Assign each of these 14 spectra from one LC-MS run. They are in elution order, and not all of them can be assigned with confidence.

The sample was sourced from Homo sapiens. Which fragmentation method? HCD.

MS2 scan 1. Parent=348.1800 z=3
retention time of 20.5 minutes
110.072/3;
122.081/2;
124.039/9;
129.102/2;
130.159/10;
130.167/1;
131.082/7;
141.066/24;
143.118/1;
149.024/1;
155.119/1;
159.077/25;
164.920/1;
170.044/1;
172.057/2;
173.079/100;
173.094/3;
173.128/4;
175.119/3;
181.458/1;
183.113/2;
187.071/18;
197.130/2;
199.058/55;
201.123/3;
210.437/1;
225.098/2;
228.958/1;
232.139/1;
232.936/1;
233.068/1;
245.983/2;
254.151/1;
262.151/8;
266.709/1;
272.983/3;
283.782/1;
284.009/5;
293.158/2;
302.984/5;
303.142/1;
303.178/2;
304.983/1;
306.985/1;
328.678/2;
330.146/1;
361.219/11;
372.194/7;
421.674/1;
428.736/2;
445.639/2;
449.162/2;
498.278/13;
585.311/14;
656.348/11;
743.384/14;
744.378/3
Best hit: GEISASHVSR (0.99)
Precursor mass error: -2.1 ppm
Source protein: Ropporin-1A (ROPN1, Q9HAT0)
Location: 173-182
Neutral mass: 1041.518 Da
Peak annotations:
| m/z | ion |
|---|---|
| 110.072 | imm(H) |
| 159.077 | a2 |
| 175.119 | y1 |
| 187.071 | b2 |
| 262.151 | y2 |
| 293.158 | y5^2 |
| 328.678 | y6^2 |
| 361.219 | y3 |
| 372.194 | y7^2 |
| 428.736 | y8^2 |
| 498.278 | y4 |
| 585.311 | y5 |
| 656.348 | y6 |
| 743.384 | y7 |

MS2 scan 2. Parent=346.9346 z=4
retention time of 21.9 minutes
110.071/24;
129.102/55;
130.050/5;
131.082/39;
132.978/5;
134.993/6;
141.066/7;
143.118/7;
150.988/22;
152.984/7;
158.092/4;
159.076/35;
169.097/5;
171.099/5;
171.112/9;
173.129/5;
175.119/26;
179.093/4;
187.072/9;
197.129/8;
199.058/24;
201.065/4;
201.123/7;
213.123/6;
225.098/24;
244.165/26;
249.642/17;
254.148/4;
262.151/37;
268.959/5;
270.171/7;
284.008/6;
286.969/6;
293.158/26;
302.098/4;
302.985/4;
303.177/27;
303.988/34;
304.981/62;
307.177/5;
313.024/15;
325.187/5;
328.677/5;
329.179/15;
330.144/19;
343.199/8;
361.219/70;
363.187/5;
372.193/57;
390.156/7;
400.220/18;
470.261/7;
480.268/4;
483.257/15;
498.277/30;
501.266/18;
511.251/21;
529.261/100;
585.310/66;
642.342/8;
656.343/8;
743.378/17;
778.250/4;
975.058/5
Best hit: KVDGEISASHVSR (0.99)
Precursor mass error: -1.0 ppm
Source protein: Ropporin-1A (ROPN1, Q9HAT0)
Location: 170-182
Neutral mass: 1383.709 Da
Peak annotations:
| m/z | ion |
|---|---|
| 110.071 | imm(H) |
| 131.082 | internal-SA-CO |
| 141.066 | internal-SA-H2O |
| 158.092 | y1-NH3 |
| 159.076 | internal-SA |
| 173.129 | internal-IS-CO |
| 175.119 | y1 |
| 187.072 | internal-GE |
| 201.123 | internal-IS |
| 225.098 | internal-SH |
| 249.642 | y4^2 |
| 262.151 | y2 |
| 293.158 | y5^2 |
| 302.098 | internal-DGE |
| 325.187 | b3-H2O |
| 328.677 | y6^2 |
| 343.199 | b3 |
| 361.219 | y3 |
| 363.187 | y7-H2O^2 |
| 372.193 | y7^2 |
| 400.220 | b4 |
| 480.268 | y4-H2O |
| 498.277 | y4 |
| 501.266 | a5 |
| 511.251 | b5-H2O |
| 529.261 | b5 |
| 585.310 | y5 |
| 642.342 | b6 |
| 656.343 | y6 |
| 743.378 | y7 |

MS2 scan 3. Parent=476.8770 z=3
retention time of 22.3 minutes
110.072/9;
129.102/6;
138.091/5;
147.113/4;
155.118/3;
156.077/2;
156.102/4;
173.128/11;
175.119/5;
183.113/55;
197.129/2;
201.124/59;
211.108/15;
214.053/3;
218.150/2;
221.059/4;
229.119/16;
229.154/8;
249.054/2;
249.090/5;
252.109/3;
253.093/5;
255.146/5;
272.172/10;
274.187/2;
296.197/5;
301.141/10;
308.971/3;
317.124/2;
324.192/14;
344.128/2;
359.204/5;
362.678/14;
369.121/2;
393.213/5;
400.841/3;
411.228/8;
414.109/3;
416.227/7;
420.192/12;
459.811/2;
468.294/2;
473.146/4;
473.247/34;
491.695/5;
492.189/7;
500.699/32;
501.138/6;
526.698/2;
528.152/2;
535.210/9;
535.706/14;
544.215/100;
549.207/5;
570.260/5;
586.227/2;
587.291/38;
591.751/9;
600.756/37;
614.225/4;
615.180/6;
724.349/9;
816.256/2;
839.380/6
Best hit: EVLSC[Carbamidomethyl]DHN[Deamidated]GGSPR (0.90) or EVLSC[Carbamidomethyl]DHNGGSPR via the M+1 peak (0.05)
Precursor mass error: -0.5 ppm
Source protein: Ropporin-1A (ROPN1, Q9HAT0)
Location: 143-155
Neutral mass: 1427.609 Da
Peak annotations (first sequence):
| m/z | ion |
|---|---|
| 110.072 | imm(H) |
| 175.119 | y1 |
| 201.124 | a2 |
| 211.108 | b2-H2O |
| 229.119 | b2 |
| 253.093 | internal-DH |
| 255.146 | y2-NH3 |
| 272.172 | y2 |
| 324.192 | b3-H2O |
| 359.204 | y3 |
| 400.841 | y11^3 |
| 411.228 | b4-H2O |
| 416.227 | y4 |
| 473.247 | y5 |
| 491.695 | y9-H2O^2 |
| 492.189 | y9-NH3^2 |
| 500.699 | y9^2 |
| 528.152 | internal-C[Carbamidomethyl]DHN[Deamidated] |
| 535.210 | y10-H2O^2 |
| 544.215 | y10^2 |
| 570.260 | y6-H2O |
| 591.751 | y11-H2O^2 |
| 600.756 | y11^2 |

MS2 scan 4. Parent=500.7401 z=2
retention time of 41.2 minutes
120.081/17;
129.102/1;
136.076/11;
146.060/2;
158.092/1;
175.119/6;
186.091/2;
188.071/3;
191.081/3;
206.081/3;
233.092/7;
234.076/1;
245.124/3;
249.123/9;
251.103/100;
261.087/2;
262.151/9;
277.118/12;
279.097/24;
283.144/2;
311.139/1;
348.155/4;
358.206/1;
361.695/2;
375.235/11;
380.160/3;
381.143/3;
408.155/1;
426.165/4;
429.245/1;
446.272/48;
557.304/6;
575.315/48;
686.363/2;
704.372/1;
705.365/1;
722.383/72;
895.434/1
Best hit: DYFEALSR (0.99)
Precursor mass error: -0.5 ppm
Neutral mass: 999.466 Da
Peak annotations:
| m/z | ion |
|---|---|
| 120.081 | imm(F) |
| 136.076 | imm(Y) |
| 158.092 | y1-NH3 |
| 175.119 | y1 |
| 245.124 | y2-NH3 |
| 249.123 | internal-FE-CO |
| 251.103 | a2 |
| 261.087 | b2-H2O |
| 262.151 | y2 |
| 277.118 | internal-FE |
| 279.097 | b2 |
| 283.144 | internal-YF-CO |
| 311.139 | internal-YF |
| 348.155 | internal-FEA |
| 358.206 | y3-NH3 |
| 361.695 | y6^2 |
| 375.235 | y3 |
| 408.155 | b3-H2O |
| 426.165 | b3 |
| 429.245 | y4-NH3 |
| 446.272 | y4 |
| 557.304 | y5-H2O |
| 575.315 | y5 |
| 704.372 | y6-H2O |
| 722.383 | y6 |

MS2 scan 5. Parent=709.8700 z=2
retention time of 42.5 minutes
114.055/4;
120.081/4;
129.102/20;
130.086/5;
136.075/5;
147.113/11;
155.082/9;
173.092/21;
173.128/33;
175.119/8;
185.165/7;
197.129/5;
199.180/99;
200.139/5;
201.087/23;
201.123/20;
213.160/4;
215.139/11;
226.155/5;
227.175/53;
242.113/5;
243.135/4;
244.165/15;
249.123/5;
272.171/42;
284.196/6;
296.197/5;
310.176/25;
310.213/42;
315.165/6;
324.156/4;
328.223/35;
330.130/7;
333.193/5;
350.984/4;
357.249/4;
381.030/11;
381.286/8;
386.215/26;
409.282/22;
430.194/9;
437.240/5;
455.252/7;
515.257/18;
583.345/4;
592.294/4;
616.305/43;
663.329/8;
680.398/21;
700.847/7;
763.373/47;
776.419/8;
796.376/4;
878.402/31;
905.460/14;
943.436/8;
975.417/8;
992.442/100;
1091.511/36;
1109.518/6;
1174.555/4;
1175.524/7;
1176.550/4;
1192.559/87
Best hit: LITVNDFTQ[Deamidated]NPR (0.50) or IITVNDFTQ[Deamidated]NPR (0.45)
Neutral mass: 1417.725 Da
Peak annotations (first sequence):
| m/z | ion |
|---|---|
| 120.081 | imm(F) |
| 173.128 | internal-TV-CO |
| 175.119 | y1 |
| 197.129 | internal-IT-H2O |
| 199.180 | a2 |
| 201.123 | internal-TV |
| 215.139 | internal-IT |
| 227.175 | b2 |
| 249.123 | internal-FT |
| 272.171 | y2 |
| 310.213 | b3-H2O |
| 315.165 | internal-TVN |
| 328.223 | b3 |
| 386.215 | y3 |
| 409.282 | b4-H2O |
| 430.194 | internal-TVND |
| 515.257 | y4 |
| 616.305 | y5 |
| 763.373 | y6 |
| 878.402 | y7 |
| 975.417 | y8-NH3 |
| 992.442 | y8 |
| 1091.511 | y9 |
| 1174.555 | y10-H2O |
| 1175.524 | y10-NH3 |
| 1192.559 | y10 |

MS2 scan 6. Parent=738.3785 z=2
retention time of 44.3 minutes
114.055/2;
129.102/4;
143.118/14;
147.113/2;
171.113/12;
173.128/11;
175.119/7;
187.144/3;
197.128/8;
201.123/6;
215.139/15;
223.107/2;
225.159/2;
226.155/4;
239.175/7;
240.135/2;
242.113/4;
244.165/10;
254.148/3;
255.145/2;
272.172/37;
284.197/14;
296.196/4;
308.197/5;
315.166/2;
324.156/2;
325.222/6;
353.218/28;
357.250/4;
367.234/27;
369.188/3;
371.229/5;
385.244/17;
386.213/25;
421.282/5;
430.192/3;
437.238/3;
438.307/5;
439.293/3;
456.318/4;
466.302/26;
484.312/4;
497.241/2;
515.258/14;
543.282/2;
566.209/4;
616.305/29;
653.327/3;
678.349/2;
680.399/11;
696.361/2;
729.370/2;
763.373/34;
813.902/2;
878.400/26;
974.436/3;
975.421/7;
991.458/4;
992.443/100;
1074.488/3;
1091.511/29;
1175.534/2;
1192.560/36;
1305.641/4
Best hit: GLITVNDFTQ[Deamidated]NPR (0.50) or GIITVNDFTQ[Deamidated]NPR (0.50)
Neutral mass: 1474.742 Da
Peak annotations (first sequence):
| m/z | ion |
|---|---|
| 143.118 | a2 |
| 171.113 | b2 |
| 173.128 | internal-TV-CO |
| 175.119 | y1 |
| 187.144 | internal-IT-CO |
| 197.128 | internal-IT-H2O |
| 201.123 | internal-TV |
| 215.139 | internal-IT |
| 255.145 | y2-NH3 |
| 272.172 | y2 |
| 284.197 | b3 |
| 315.166 | internal-TVN |
| 357.250 | a4 |
| 367.234 | b4-H2O |
| 369.188 | y3-NH3 |
| 385.244 | b4 |
| 386.213 | y3 |
| 430.192 | internal-TVND |
| 456.318 | a5 |
| 466.302 | b5-H2O |
| 484.312 | b5 |
| 515.258 | y4 |
| 616.305 | y5 |
| 653.327 | y11^2 |
| 696.361 | b7-NH3 |
| 729.370 | prec-H2O^2 |
| 763.373 | y6 |
| 878.400 | y7 |
| 974.436 | y8-H2O |
| 975.421 | y8-NH3 |
| 992.443 | y8 |
| 1074.488 | y9-NH3 |
| 1091.511 | y9 |
| 1175.534 | y10-NH3 |
| 1192.560 | y10 |
| 1305.641 | y11 |

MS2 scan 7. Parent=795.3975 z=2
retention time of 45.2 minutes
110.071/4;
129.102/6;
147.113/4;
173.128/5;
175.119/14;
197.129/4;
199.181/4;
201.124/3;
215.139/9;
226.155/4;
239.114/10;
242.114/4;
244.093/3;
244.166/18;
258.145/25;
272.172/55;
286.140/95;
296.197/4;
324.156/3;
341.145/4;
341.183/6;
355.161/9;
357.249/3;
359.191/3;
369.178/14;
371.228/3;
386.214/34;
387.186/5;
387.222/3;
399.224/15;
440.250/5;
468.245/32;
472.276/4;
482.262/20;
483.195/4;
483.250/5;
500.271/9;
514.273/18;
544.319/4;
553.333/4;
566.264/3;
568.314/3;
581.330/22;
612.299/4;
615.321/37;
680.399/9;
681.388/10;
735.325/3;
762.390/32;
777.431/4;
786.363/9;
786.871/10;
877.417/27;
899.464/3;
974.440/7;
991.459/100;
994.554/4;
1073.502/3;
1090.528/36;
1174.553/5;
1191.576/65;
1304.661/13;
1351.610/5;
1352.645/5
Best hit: DGLITVNDFTQNPR (0.50) or DGIITVNDFTQNPR (0.50)
Neutral mass: 1588.780 Da
Peak annotations (first sequence):
| m/z | ion |
|---|---|
| 173.128 | internal-TV-CO |
| 175.119 | y1 |
| 197.129 | internal-IT-H2O |
| 201.124 | internal-TV |
| 215.139 | internal-IT |
| 258.145 | a3 |
| 272.172 | y2 |
| 286.140 | b3 |
| 371.228 | a4 |
| 386.214 | y3 |
| 399.224 | b4 |
| 472.276 | a5 |
| 482.262 | b5-H2O |
| 500.271 | b5 |
| 514.273 | y4 |
| 581.330 | b6-H2O |
| 615.321 | y5 |
| 762.390 | y6 |
| 877.417 | y7 |
| 974.440 | y8-NH3 |
| 991.459 | y8 |
| 1073.502 | y9-NH3 |
| 1090.528 | y9 |
| 1174.553 | y10-NH3 |
| 1191.576 | y10 |
| 1304.661 | y11 |

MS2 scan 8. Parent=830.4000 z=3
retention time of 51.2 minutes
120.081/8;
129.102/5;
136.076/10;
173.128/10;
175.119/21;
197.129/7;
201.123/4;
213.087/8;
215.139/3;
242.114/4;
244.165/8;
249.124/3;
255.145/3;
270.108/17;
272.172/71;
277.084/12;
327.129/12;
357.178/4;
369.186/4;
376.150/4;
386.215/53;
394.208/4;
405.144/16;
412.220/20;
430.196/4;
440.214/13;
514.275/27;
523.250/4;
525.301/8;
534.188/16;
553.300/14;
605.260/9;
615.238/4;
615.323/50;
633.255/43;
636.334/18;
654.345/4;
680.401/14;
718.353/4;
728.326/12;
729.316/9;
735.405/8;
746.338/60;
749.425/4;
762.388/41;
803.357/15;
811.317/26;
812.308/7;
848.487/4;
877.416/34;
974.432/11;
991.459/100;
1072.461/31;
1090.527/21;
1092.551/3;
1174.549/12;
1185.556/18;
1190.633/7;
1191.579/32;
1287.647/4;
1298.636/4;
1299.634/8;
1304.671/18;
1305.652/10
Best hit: M[Oxidation]EQEVIGPDGIITVNDFTQNPR (0.90)
Precursor mass error: -4.9 ppm
Source protein: Ropporin-1A (ROPN1, Q9HAT0)
Location: 187-208
Neutral mass: 2488.178 Da
Peak annotations:
| m/z | ion |
|---|---|
| 120.081 | imm(F) |
| 173.128 | internal-TV-CO |
| 175.119 | y1 |
| 197.129 | internal-IT-H2O |
| 201.123 | internal-TV |
| 213.087 | b2-CH4SO |
| 215.139 | internal-IT |
| 249.124 | y4-NH3^2 |
| 255.145 | y2-NH3 |
| 270.108 | internal-GPD |
| 272.172 | y2 |
| 277.084 | b2 |
| 327.129 | internal-GPDG |
| 357.178 | internal-QEV |
| 369.186 | y3-NH3 |
| 386.215 | y3 |
| 405.144 | b3 |
| 430.196 | internal-TVND |
| 514.275 | y4 |
| 534.188 | b4 |
| 605.260 | a5 |
| 615.238 | b5-H2O |
| 615.323 | y5 |
| 633.255 | b5 |
| 728.326 | b6-H2O |
| 729.316 | b6-NH3 |
| 746.338 | b6 |
| 762.388 | y6 |
| 803.357 | b7 |
| 877.416 | y7 |
| 974.432 | y8-NH3 |
| 991.459 | y8 |
| 1072.461 | b10 |
| 1090.527 | y9 |
| 1174.549 | y10-NH3 |
| 1185.556 | b11 |
| 1191.579 | y10 |
| 1298.636 | b12 |
| 1304.671 | y11 |

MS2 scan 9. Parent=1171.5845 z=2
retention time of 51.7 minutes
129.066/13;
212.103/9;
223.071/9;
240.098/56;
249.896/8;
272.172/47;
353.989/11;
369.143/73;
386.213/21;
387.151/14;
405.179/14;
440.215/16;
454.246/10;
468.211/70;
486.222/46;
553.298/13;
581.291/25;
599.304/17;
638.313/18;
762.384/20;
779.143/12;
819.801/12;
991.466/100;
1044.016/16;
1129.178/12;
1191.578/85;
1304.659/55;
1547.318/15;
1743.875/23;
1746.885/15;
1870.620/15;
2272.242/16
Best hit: EQEVIGPDGLITVNDFTQNPR (0.45) or EQEVIGPDGIITVNDFTQNPR (0.45)
Neutral mass: 2341.154 Da
Peak annotations (first sequence):
| m/z | ion |
|---|---|
| 212.103 | internal-NP |
| 240.098 | b2-H2O |
| 272.172 | y2 |
| 369.143 | b3-H2O |
| 386.213 | y3 |
| 387.151 | b3 |
| 468.211 | b4-H2O |
| 486.222 | b4 |
| 581.291 | b5-H2O |
| 599.304 | b5 |
| 638.313 | b6-H2O |
| 762.384 | y6 |
| 991.466 | y8 |
| 1191.578 | y10 |
| 1304.659 | y11 |
| 1743.875 | y16 |

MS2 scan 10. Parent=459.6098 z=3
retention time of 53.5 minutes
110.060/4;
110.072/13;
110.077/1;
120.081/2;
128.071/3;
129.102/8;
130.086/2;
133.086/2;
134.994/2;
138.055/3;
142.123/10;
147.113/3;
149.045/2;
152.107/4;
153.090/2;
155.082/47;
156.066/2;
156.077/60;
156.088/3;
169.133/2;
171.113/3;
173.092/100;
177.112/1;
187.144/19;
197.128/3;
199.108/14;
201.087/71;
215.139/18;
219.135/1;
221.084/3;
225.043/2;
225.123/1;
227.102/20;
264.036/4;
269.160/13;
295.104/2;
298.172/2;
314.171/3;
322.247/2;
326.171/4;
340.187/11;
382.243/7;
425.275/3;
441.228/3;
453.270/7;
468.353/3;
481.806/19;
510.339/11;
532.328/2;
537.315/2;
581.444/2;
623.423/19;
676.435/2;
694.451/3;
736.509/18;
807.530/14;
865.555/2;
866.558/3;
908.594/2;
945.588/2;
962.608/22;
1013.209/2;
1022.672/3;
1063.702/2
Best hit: AELTPELLKILH (0.99)
Precursor mass error: +0.0 ppm
Neutral mass: 1375.808 Da
Peak annotations:
| m/z | ion |
|---|---|
| 110.072 | imm(H) |
| 156.077 | y1 |
| 171.113 | internal-TP-CO |
| 173.092 | a2 |
| 187.144 | internal-LT-CO |
| 197.128 | internal-LT-H2O |
| 199.108 | internal-TP |
| 201.087 | b2 |
| 215.139 | internal-LT |
| 227.102 | internal-PE |
| 269.160 | y2 |
| 314.171 | b3 |
| 340.187 | internal-PEL |
| 382.243 | y3 |
| 453.270 | internal-PELL |
| 468.353 | internal-LLKI |
| 481.806 | y8^2 |
| 510.339 | y4 |
| 532.328 | y9^2 |
| 623.423 | y5 |
| 694.451 | internal-PELLKI |
| 736.509 | y6 |
| 865.555 | y7 |
| 962.608 | y8 |

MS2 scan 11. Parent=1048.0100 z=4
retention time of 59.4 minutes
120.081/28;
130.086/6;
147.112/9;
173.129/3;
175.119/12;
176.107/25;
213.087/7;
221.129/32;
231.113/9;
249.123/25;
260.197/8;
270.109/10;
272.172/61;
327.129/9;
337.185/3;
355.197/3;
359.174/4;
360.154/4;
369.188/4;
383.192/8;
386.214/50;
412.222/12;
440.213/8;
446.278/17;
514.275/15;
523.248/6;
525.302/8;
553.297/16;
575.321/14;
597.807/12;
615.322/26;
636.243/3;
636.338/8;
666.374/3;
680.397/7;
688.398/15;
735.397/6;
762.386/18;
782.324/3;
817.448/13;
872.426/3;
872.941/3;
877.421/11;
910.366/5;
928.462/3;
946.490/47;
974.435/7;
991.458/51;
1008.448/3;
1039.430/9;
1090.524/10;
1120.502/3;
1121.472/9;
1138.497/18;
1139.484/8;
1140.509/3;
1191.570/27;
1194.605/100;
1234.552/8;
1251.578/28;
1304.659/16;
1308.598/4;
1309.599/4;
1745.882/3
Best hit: DGEIC[Carbamidomethyl]ASHVSRMLNYIEQEVIGPDGLITVNDFTQNPR via the M+1 peak (0.90)
Source protein: Ropporin-1B (ROPN1B, Q9BZX4)
Location: 172-208
Neutral mass: 4188.011 Da (M+1 peak)
Peak annotations:
| m/z | ion |
|---|---|
| 120.081 | imm(F) |
| 175.119 | y1 |
| 213.087 | internal-PD |
| 249.123 | y4-NH3^2 |
| 270.109 | internal-GPD |
| 272.172 | y2 |
| 327.129 | internal-GPDG |
| 359.174 | internal-MLN |
| 369.188 | y3-NH3 |
| 383.192 | internal-IGPD |
| 386.214 | y3 |
| 514.275 | y4 |
| 615.322 | y5 |
| 762.386 | y6 |
| 872.426 | y16^2 |
| 877.421 | y7 |
| 974.435 | y8-NH3 |
| 991.458 | y8 |
| 1090.524 | y9 |
| 1191.570 | y10 |
| 1251.578 | b22^2 |
| 1304.659 | y11 |

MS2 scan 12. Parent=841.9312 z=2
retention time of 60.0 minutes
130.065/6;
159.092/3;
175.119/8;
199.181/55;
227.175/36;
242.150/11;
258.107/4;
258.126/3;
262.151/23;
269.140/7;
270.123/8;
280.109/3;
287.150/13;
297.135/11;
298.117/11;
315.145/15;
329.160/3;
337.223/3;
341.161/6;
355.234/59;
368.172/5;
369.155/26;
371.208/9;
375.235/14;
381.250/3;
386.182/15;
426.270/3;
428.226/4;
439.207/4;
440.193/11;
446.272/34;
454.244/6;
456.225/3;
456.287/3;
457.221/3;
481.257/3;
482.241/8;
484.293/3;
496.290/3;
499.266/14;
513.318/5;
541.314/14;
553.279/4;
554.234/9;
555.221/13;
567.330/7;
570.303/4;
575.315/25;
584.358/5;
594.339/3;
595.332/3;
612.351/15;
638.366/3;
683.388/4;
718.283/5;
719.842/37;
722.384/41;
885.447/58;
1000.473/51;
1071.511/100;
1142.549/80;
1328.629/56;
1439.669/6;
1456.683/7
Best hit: LIQWAADYFEALSR (0.99)
Precursor mass error: +0.9 ppm
Source protein: Ropporin-1A (ROPN1, Q9HAT0)
Location: 33-46
Neutral mass: 1681.848 Da
Peak annotations:
| m/z | ion |
|---|---|
| 159.092 | imm(W) |
| 175.119 | y1 |
| 199.181 | a2 |
| 227.175 | b2 |
| 242.150 | internal-IQ |
| 258.107 | internal-AAD |
| 258.126 | internal-WA |
| 262.151 | y2 |
| 287.150 | internal-QW-CO |
| 315.145 | internal-QW |
| 329.160 | internal-WAA |
| 337.223 | b3-H2O |
| 355.234 | b3 |
| 375.235 | y3 |
| 386.182 | internal-QWA |
| 446.272 | y4 |
| 457.221 | internal-QWAA |
| 499.266 | internal-IQWA |
| 513.318 | a4 |
| 541.314 | b4 |
| 575.315 | y5 |
| 584.358 | a5 |
| 594.339 | b5-H2O |
| 612.351 | b5 |
| 683.388 | b6 |
| 719.842 | y12-H2O^2 |
| 722.384 | y6 |
| 885.447 | y7 |
| 1000.473 | y8 |
| 1071.511 | y9 |
| 1142.549 | y10 |
| 1328.629 | y11 |
| 1439.669 | y12-NH3 |
| 1456.683 | y12 |

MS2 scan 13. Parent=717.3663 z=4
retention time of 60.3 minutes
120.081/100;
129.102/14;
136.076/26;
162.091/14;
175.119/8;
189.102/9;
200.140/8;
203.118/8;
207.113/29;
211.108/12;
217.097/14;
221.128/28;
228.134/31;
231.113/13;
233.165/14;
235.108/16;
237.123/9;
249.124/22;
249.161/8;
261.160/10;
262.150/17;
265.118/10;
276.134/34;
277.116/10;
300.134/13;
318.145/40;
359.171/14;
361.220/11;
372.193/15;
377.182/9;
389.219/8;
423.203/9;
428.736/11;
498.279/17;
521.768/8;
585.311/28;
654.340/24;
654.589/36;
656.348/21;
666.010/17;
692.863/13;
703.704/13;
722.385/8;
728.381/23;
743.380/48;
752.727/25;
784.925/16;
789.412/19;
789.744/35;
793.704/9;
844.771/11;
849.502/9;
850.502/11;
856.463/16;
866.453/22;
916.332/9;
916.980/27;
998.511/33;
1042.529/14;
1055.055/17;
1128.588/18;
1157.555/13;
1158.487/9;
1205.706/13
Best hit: FSTFQFLYTYIAKVDGEISASHVSR (0.99)
Precursor mass error: +0.8 ppm
Source protein: Ropporin-1A (ROPN1, Q9HAT0)
Location: 158-182
Neutral mass: 2865.436 Da
Peak annotations:
| m/z | ion |
|---|---|
| 120.081 | imm(F) |
| 136.076 | imm(Y) |
| 175.119 | y1 |
| 200.140 | internal-AK |
| 207.113 | a2 |
| 217.097 | b2-H2O |
| 221.128 | internal-TF-CO |
| 231.113 | internal-TF-H2O |
| 233.165 | internal-FL-CO |
| 235.108 | b2 |
| 237.123 | internal-YT-CO |
| 249.124 | internal-TF |
| 261.160 | internal-FL |
| 262.150 | y2 |
| 265.118 | internal-YT |
| 276.134 | internal-FQ |
| 318.145 | b3-H2O |
| 359.171 | internal-TFQ-H2O |
| 361.220 | y3 |
| 372.193 | y7^2 |
| 377.182 | internal-TFQ |
| 389.219 | internal-QFL |
| 423.203 | internal-FQF |
| 428.736 | y8^2 |
| 498.279 | y4 |
| 521.768 | y10^2 |
| 585.311 | y5 |
| 656.348 | y6 |
| 666.010 | y18^3 |
| 692.863 | y13^2 |
| 703.704 | y19^3 |
| 728.381 | y14^2 |
| 743.380 | y7 |
| 752.727 | y20^3 |
| 784.925 | y15^2 |
| 856.463 | y8 |
| 866.453 | y16^2 |
| 916.980 | y17^2 |
| 998.511 | y18^2 |
| 1042.529 | y10 |
| 1055.055 | y19^2 |
| 1128.588 | y20^2 |
| 1157.555 | y11 |

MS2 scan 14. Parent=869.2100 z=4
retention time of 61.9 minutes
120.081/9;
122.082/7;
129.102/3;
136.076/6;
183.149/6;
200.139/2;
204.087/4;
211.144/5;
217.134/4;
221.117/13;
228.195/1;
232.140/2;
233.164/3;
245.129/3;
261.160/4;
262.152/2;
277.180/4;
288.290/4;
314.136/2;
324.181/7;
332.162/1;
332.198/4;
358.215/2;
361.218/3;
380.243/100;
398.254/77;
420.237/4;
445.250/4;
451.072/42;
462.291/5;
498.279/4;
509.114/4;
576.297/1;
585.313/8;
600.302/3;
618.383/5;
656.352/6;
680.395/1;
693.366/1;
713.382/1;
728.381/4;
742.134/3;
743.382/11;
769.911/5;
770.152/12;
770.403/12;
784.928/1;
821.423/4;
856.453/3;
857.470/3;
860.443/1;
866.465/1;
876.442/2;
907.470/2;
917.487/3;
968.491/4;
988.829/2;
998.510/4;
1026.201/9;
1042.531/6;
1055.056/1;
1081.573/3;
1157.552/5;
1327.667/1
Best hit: GSPRIPFSTFQFLYTYIAKVDGEISASHVSR (0.90)
Precursor mass error: +9.5 ppm
Source protein: Ropporin-1A (ROPN1, Q9HAT0)
Location: 152-182
Neutral mass: 3472.811 Da
Peak annotations:
| m/z | ion |
|---|---|
| 120.081 | imm(F) |
| 136.076 | imm(Y) |
| 245.129 | y2-NH3 |
| 262.152 | y2 |
| 332.162 | internal-PFS |
| 358.215 | internal-IPF |
| 361.218 | y3 |
| 498.279 | y4 |
| 585.313 | y5 |
| 656.352 | y6 |
| 728.381 | y14^2 |
| 743.382 | y7 |
| 784.928 | y15^2 |
| 821.423 | b14^2 |
| 856.453 | y8 |
| 866.465 | y16^2 |
| 968.491 | y9-NH3 |
| 998.510 | y18^2 |
| 1026.201 | y27^3 |
| 1042.531 | y10 |
| 1055.056 | y19^2 |
| 1157.552 | y11 |